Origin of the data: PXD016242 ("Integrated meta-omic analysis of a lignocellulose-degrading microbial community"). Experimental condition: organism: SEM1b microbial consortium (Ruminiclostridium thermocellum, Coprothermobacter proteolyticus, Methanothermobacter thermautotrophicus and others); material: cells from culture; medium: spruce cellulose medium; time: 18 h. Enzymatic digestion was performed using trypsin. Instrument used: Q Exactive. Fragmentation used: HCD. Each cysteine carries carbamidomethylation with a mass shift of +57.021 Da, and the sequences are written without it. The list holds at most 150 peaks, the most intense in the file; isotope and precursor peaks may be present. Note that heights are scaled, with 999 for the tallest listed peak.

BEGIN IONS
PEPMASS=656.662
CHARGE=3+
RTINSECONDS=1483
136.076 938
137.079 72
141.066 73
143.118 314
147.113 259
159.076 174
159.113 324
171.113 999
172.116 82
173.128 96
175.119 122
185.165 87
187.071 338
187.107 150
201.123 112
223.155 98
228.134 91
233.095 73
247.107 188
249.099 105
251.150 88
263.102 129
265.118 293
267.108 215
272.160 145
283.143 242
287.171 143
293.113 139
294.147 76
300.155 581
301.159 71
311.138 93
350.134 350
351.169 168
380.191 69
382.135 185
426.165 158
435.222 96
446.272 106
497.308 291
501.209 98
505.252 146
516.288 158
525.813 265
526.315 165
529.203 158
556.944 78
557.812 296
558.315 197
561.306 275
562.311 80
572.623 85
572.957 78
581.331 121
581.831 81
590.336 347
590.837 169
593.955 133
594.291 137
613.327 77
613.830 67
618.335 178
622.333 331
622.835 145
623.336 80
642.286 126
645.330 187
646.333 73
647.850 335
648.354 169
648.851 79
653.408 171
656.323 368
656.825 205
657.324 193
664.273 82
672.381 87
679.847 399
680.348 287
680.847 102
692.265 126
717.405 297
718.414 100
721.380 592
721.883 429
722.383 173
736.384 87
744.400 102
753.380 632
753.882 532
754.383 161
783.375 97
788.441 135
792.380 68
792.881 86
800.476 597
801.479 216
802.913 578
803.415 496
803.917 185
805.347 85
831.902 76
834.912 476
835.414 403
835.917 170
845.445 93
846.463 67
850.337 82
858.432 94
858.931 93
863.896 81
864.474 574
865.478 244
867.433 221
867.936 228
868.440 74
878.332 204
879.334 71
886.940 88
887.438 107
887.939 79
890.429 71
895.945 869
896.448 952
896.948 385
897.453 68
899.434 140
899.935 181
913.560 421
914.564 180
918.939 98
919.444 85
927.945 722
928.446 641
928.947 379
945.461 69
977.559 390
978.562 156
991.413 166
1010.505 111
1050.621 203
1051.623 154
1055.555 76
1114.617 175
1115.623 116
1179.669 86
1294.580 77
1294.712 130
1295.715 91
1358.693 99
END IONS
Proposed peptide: LGEYFKKNIFEPLGM[+15.9949]K plus a potassium ion in place of a proton (+37.956 Da), site not determined
Reliability: 0.90
Labelled peaks: [(147.113, "y1"), (294.147, "y2"), (351.169, "y3"), (561.306, "y5"), (1358.693, "y11"), (679.847, "y11(2+)"), (753.380, "y12(2+)"), (834.912, "y13(2+)"), (556.944, "y13(3+)"), (899.434, "y14(2+)"), (927.945, "y15(2+)"), (171.113, "b2"), (300.155, "b3"), (287.171, "y3-64"), (497.308, "y5-64"), (647.850, "y11-64(2+)"), (721.380, "y12-64(2+)"), (802.913, "y13-64(2+)"), (867.433, "y14-64(2+)"), (890.429, "y14-18(2+)"), (895.945, "y15-64(2+)"), (918.939, "y15-18(2+)"), (143.118, "a2"), (272.160, "a3"), (350.134, "int. GEY"), (136.076, "Y immonium"), (137.079, "Y immonium iso1"), (172.116, "b2 iso1"), (301.159, "b3 iso1"), (562.311, "y5 iso1"), (648.354, "y11-64(2+) iso1"), (648.851, "y11-64(2+) iso2"), (680.348, "y11(2+) iso1"), (680.847, "y11(2+) iso2"), (721.883, "y12-64(2+) iso1"), (722.383, "y12-64(2+) iso2"), (753.882, "y12(2+) iso1"), (754.383, "y12(2+) iso2"), (803.415, "y13-64(2+) iso1"), (803.917, "y13-64(2+) iso2"), (835.414, "y13(2+) iso1"), (835.917, "y13(2+) iso2"), (867.936, "y14-64(2+) iso1"), (868.440, "y14-64(2+) iso2"), (896.448, "y15-64(2+) iso1"), (896.948, "y15-64(2+) iso2"), (897.453, "y15-64(2+) iso3"), (899.935, "y14(2+) iso1"), (919.444, "y15-18(2+) iso1"), (928.446, "y15(2+) iso1"), (928.947, "y15(2+) iso2")]